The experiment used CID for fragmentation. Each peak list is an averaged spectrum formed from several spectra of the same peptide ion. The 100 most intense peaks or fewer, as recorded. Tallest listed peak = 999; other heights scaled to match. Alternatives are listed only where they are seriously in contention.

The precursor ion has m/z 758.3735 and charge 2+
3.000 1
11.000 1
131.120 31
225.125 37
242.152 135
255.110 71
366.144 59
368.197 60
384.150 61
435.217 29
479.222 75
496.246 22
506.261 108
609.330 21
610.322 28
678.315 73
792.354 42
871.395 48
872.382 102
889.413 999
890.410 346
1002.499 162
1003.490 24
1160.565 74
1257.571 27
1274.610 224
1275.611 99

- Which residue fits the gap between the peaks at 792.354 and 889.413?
  The interval measures 97.059 and matches proline (P), residue mass 97.053.

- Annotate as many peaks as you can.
  b2-NH3 (225.125), b2 (242.152), internal PNGD (384.150), y4 (435.217), y5 (506.261), b6-NH3 (610.322), y7 (678.315), y8 (792.354), y9-H2O (871.395), y9-NH3 (872.382), y9 (889.413), y9 isotope (890.410), y10 (1002.499), y10 isotope (1003.490), y12 (1160.565), y13-NH3 (1257.571), y13 (1274.610), y13 isotope (1275.611)

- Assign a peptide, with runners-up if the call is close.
  LQNGTLPNGDASNSK
Confidence in the match: 99%
Next best: none in contention

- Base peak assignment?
  Peak at m/z 889.413, assigned y9: the last 9 residues (PNGDASNSK), charge 1+.

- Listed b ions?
  b2.

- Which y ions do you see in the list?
  y4, y5, y7, y8, y9, y10, y12 and y13.

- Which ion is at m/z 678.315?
  The ion at m/z 678.315 is y7, corresponding to the last 7 residues (GDASNSK), charge 1+.